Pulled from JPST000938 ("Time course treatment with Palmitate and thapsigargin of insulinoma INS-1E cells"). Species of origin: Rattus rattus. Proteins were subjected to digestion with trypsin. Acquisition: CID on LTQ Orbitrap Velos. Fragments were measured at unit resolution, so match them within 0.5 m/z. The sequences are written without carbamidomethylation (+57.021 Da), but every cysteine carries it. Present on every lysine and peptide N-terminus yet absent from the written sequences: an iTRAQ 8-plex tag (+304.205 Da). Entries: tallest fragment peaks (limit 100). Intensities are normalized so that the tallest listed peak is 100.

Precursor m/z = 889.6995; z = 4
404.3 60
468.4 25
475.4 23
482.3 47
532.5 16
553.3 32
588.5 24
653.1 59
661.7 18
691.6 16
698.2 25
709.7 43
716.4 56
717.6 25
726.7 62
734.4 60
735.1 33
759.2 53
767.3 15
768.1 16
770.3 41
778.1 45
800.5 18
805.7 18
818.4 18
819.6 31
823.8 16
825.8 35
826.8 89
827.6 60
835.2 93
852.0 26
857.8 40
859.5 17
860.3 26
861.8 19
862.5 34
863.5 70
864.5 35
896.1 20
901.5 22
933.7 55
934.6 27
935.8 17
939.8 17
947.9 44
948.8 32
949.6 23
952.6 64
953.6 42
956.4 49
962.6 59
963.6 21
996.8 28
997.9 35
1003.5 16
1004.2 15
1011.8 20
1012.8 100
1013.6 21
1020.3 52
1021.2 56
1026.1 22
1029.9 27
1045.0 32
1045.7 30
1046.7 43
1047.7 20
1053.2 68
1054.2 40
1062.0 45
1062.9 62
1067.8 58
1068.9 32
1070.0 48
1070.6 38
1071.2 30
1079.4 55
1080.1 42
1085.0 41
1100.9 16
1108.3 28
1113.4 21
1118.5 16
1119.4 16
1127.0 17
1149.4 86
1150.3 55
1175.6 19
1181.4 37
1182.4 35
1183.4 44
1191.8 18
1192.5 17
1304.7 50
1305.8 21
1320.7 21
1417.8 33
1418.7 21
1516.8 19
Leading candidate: VAGTGEGGLEELVEELNSGKVM[Dioxidation]YAFCR
Probability correct: 85%
Other possibilities: something else - 15%
Formula: C139[13C]14H247N39[15N]2O51S2; Monoisotopic mass: 3554.7846 Da; Backbone bonds with an ion: 15 of 26; Protein: Drebrin-like protein (Dbnl, Q9JHL4); Location: 42-68; Precursor neutral mass: 3554.769 Da; Order not fixed by the main ion series: T4-E6, E15-S18, G19-M22, F25-R27
Annotation:
| m/z | ion |
|---|---|
| 404.3 | b1 |
| 716.4 | y5 |
| 933.7 | b8 |
| 759.2 | b13(2+) |
| 1304.7 | b11 |
| 956.4 | y13(2+) or y22(3+) |
| 1070.0 | y15(2+) |
| 482.3 | y3 |
| 1046.7 | b9 |
| 1417.8 | b12 |
| 1045.0 | b18(2+) |
| 553.3 | y4 |
| 819.6 | b6 |
| 934.6 | b8 iso1 |
| 717.6 | y5 iso1 |
| 475.4 | b2 |
| 1418.7 | b12 iso1 |
| 1305.8 | b11 iso1 |
| 1011.8 | y14-H2O(2+) |
| 1047.7 | b9 iso1 |
| 1516.8 | b13 |
| 1175.6 | b10 |
| 1127.0 | y16(2+) |
| 823.8 | b14(2+) |
| 532.5 | b3 |